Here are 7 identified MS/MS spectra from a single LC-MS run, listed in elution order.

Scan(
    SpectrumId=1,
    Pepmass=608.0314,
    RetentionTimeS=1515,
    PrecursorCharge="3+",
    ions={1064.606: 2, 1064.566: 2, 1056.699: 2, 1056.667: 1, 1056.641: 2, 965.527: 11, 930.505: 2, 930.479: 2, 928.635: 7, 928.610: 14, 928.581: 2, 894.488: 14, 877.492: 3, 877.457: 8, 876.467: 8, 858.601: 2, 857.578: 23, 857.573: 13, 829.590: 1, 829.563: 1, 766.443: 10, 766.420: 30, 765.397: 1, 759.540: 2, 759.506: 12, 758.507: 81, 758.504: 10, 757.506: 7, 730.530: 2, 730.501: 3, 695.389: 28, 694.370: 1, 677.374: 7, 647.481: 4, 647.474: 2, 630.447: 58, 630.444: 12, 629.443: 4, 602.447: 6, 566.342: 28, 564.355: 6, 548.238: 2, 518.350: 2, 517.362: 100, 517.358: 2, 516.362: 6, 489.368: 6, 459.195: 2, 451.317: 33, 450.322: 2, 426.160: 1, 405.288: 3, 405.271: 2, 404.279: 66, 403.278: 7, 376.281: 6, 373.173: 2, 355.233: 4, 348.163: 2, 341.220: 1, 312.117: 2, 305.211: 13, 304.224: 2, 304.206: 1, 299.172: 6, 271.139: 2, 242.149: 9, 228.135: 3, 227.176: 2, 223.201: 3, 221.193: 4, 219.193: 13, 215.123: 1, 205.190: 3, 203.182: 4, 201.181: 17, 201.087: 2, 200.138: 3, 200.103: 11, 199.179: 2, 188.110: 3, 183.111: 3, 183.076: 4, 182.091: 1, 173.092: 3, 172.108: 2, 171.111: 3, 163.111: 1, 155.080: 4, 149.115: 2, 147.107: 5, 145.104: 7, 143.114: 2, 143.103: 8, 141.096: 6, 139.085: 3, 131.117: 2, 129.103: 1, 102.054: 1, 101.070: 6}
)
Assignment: [iTRAQ8plex]-VLIQVAQAEDK[iTRAQ8plex] (prob. 99%)
Matched peaks:
  451.317 y1
  566.342 y2
  695.389 y3
  766.420 y4
  894.488 y5
  965.527 y6
  404.279 b1
  517.362 b2
  630.447 b3
  758.507 b4
  857.578 b5
  928.610 b6
  1056.667 b7
  677.374 y3-H2O
  876.467 y5-H2O
  877.457 y5-NH3
  376.281 a1
  489.368 a2
  602.447 a3
  171.111 int VA
  172.108 int AQ-CO
  173.092 int AE-CO
  183.076 int AE-H2O
  199.179 int LI-CO
  200.103 int AQ
  200.138 int QV-CO
  201.087 int AE
  227.176 int LI
  228.135 int QV
  242.149 int IQ
  271.139 int AQA
  299.172 int QVA
  341.220 int IQV
  355.233 int LIQ
  101.070 imm(Q)
  102.054 imm(E)
  305.211 whole tag
  759.506 b4 13C

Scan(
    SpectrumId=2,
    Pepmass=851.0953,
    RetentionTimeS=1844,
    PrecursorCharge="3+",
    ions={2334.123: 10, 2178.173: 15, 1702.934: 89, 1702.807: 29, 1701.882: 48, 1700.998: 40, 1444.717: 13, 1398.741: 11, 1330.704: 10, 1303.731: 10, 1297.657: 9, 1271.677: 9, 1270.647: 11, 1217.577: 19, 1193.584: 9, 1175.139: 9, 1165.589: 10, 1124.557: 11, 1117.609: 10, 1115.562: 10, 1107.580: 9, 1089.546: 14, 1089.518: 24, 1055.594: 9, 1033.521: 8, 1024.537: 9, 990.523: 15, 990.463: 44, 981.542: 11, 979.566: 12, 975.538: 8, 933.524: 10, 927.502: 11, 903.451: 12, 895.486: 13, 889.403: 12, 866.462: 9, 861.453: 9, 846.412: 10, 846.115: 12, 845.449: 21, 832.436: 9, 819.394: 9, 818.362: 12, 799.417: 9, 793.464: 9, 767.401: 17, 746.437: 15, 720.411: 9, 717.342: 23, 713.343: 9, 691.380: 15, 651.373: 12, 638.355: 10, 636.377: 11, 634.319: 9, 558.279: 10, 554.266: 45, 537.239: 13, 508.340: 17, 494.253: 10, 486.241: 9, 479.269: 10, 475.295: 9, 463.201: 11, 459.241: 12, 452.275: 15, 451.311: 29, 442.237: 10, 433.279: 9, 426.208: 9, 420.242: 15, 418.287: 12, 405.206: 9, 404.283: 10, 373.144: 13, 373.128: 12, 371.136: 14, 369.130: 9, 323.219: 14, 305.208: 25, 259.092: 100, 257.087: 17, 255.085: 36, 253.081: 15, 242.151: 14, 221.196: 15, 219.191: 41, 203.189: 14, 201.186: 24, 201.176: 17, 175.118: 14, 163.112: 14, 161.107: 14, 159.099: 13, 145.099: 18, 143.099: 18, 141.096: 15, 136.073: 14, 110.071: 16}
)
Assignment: [iTRAQ8plex]-FWEVIC[Carbamidomethyl]DEHGIDHTGK[iTRAQ8plex] (prob. 90%)
Matched peaks:
  451.311 y1
  508.340 y2
  746.437 y4
  861.453 y5
  1297.657 y9
  452.275 b1
  638.355 b2
  767.401 b3
  866.462 b4
  979.566 b5
  479.269 y6-NH3++
  110.071 imm(H)
  305.208 whole tag

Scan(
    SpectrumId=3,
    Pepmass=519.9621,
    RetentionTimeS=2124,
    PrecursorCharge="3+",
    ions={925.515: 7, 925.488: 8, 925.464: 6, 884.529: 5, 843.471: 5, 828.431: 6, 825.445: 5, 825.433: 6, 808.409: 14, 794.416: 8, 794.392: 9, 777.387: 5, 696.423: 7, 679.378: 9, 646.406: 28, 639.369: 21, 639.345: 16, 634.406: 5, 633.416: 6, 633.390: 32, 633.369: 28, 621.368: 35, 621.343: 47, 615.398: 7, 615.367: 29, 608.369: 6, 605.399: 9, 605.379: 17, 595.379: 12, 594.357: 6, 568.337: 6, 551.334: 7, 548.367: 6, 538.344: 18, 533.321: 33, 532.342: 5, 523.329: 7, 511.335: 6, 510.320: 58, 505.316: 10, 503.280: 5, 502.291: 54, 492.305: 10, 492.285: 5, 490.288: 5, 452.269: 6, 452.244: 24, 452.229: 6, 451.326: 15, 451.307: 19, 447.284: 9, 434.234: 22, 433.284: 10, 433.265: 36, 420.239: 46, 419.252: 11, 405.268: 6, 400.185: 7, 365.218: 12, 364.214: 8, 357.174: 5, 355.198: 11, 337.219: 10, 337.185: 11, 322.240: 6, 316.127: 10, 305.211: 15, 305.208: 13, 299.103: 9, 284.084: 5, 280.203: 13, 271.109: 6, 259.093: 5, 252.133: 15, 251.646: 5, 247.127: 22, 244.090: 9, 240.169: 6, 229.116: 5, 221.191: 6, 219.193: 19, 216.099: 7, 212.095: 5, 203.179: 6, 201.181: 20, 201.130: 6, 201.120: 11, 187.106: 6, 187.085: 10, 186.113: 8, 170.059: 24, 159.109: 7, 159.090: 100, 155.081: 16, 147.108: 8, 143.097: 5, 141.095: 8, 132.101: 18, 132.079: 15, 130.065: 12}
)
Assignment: [iTRAQ8plex]-QSLPPGLSVQDL (prob. 99%)
Matched peaks:
  132.101 y1
  247.127 y2
  828.431 y8
  925.488 y9
  433.265 b1
  633.390 b3
  884.529 b6
  229.116 y2-H2O
  357.174 y3-H2O
  502.291 b2-H2O
  503.280 b2-NH3
  615.367 b3-H2O
  405.268 a1
  492.305 a2
  605.399 a3
  305.211 whole tag

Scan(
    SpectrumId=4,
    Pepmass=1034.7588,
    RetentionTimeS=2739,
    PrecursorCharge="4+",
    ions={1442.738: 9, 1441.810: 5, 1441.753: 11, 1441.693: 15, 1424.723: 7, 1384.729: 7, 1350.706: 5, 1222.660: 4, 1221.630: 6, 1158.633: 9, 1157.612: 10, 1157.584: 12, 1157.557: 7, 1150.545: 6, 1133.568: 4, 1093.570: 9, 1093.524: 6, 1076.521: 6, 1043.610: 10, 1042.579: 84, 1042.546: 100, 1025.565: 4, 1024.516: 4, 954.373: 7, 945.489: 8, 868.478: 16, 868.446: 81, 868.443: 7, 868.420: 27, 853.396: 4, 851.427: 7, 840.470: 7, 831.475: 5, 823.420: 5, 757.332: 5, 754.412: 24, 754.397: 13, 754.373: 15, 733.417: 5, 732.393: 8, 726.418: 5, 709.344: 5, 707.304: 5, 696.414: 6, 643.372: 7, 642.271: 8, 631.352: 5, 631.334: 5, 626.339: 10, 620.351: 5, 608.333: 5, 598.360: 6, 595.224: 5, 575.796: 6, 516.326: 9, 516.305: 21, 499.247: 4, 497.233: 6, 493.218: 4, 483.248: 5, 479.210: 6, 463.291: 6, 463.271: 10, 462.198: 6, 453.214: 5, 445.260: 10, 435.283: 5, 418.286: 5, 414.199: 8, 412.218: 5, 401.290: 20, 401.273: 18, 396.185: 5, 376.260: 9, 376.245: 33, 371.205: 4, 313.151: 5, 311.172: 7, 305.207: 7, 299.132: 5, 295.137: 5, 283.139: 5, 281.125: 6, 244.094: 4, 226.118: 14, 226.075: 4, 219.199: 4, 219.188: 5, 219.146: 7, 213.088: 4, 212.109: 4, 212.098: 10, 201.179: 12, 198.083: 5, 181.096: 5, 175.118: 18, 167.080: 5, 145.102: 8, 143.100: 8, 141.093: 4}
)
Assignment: [iTRAQ8plex]-ASYQNPQGAQNENDPTNTTIFVGNLDPNVTDDLLR (prob. 99%)
Matched peaks:
  175.118 y1
  401.290 y3
  516.305 y4
  631.334 y5
  732.393 y6
  945.489 y8
  1042.546 y9
  1157.584 y10
  1384.729 y12
  1441.753 y13
  376.245 b1
  463.291 b2
  626.339 b3
  754.397 b4
  868.446 b5
  1093.570 b7
  1221.630 b9
  1424.723 y13-NH3
  608.333 b3-H2O
  851.427 b5-NH3
  1076.521 b7-NH3
  1133.568 b8-NH3
  435.283 a2
  598.360 a3
  283.139 int PQG
  311.172 int PNV
  313.151 int PTN
  412.218 int PNVT
  414.199 int PTNT
  642.271 int PNVTDD

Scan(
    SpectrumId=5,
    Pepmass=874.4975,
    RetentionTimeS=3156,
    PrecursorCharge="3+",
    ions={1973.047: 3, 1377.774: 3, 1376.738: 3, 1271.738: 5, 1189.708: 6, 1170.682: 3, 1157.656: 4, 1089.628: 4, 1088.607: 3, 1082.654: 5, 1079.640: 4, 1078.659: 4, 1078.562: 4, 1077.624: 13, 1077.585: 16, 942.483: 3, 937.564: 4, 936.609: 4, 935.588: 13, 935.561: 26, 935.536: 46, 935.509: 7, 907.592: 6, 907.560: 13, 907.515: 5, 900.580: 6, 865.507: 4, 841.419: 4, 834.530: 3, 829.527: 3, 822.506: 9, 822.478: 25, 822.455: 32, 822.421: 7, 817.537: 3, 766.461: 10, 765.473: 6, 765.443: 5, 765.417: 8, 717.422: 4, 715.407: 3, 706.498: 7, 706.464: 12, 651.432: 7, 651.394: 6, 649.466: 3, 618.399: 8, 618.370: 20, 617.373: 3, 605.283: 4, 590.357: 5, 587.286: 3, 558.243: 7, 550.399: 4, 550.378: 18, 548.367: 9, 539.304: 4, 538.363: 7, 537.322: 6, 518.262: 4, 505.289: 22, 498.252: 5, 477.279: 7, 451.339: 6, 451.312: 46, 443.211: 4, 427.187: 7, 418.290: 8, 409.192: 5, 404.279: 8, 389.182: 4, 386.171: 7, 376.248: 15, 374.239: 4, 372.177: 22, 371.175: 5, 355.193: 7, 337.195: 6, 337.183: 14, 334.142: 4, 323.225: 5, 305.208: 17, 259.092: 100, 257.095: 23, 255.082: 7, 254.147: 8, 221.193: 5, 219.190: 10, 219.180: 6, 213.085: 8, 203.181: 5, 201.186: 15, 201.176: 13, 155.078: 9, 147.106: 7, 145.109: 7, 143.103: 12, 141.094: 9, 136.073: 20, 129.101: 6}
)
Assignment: [iTRAQ8plex]-AELFGIPGVTYSFTQGVVK[iTRAQ8plex] (prob. 99%)
Matched peaks:
  451.312 y1
  550.378 y2
  649.466 y3
  706.464 y4
  834.530 y5
  935.588 y6
  1082.654 y7
  376.248 b1
  505.289 b2
  618.370 b3
  765.443 b4
  822.478 b5
  935.561 b6
  1089.628 b8
  1973.047 b16
  1170.682 b9-H2O
  1271.738 b10-H2O
  907.560 a6
  254.147 int PGV
  518.262 int PGVTY
  136.073 imm(Y)

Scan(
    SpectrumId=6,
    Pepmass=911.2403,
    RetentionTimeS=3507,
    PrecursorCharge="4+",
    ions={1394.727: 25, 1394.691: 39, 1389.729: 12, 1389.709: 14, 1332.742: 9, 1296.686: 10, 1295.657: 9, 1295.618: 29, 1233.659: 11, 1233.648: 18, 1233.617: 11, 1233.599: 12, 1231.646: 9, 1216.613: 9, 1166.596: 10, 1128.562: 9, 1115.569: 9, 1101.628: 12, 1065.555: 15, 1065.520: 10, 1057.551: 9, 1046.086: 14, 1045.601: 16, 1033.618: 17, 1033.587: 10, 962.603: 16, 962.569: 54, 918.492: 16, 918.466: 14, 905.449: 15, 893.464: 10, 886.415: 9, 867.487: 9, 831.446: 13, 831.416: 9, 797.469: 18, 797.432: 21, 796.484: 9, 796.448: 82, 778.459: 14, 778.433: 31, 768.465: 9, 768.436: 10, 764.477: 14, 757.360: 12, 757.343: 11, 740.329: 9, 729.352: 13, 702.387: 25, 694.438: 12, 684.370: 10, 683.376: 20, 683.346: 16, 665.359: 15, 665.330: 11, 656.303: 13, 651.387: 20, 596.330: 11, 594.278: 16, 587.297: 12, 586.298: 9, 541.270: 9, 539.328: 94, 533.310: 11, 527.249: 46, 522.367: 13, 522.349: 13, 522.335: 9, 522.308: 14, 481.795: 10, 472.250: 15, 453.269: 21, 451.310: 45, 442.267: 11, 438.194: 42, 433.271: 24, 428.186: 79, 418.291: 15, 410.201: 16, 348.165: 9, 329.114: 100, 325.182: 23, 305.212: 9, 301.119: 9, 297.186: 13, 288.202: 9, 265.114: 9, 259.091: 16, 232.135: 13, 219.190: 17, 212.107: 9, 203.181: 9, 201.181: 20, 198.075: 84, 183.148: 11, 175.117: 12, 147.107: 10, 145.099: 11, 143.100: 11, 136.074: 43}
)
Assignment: [iTRAQ8plex]-QYSLPPNEVGYPGGIFNPLNFAPTLEAK[iTRAQ8plex] (prob. 90%)
Matched peaks:
  451.310 y1
  522.349 y2
  651.387 y3
  764.477 y4
  962.569 y6
  481.795 y6++
  1033.618 y7
  1045.601 y17++
  433.271 b1
  596.330 b2
  683.376 b3
  796.448 b4
  1233.648 b8
  1389.729 b10
  665.359 b3-H2O
  778.433 b4-H2O
  1216.613 b8-NH3
  438.194 int PPNE
  586.298 int PGGIFN
  136.074 imm(Y)
  305.212 whole tag

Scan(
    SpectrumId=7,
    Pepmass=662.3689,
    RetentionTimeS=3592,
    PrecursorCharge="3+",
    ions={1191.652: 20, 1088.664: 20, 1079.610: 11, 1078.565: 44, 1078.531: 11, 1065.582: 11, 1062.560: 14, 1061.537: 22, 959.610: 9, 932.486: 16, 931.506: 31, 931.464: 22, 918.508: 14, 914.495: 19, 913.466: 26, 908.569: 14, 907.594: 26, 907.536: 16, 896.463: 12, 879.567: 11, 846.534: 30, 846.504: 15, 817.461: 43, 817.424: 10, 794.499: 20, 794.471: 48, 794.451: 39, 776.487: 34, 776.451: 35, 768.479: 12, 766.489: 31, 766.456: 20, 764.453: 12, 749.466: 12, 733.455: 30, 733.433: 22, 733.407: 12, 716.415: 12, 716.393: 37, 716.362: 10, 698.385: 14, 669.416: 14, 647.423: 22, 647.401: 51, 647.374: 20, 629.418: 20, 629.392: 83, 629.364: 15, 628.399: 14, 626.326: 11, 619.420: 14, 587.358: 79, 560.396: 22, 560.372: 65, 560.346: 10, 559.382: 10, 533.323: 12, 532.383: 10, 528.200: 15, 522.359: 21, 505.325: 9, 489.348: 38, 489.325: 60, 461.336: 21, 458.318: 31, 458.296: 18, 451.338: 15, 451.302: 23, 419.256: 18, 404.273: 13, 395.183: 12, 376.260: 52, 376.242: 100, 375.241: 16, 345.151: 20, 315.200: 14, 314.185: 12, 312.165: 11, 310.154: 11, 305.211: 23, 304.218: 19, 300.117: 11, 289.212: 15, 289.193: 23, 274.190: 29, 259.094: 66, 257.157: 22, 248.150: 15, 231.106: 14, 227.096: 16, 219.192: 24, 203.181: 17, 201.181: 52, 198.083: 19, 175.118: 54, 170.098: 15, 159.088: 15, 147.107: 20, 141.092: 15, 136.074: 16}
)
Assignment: [iTRAQ8plex]-ALASFLFNTEEALVR (prob. 99%)
Matched peaks:
  175.118 y1
  274.190 y2
  587.358 y5
  716.393 y6
  1078.565 y9
  1191.652 y10
  489.325 b2
  560.372 b3
  647.401 b4
  794.471 b5
  257.157 y2-NH3
  698.385 y6-H2O
  913.466 y8-H2O
  1061.537 y9-NH3
  629.392 b4-H2O
  776.451 b5-H2O
  461.336 a2
  532.383 a3
  305.211 whole tag

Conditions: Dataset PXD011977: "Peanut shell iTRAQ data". Taxon: Arachis hypogaea. Recorded for this sample: run type: fraction series; material: shell; extract: high-pH reversed-phase peptide fraction; itraq channels: mixed treatment conditions. enzyme=trypsin. MS/MS acquired on TripleTOF 5600.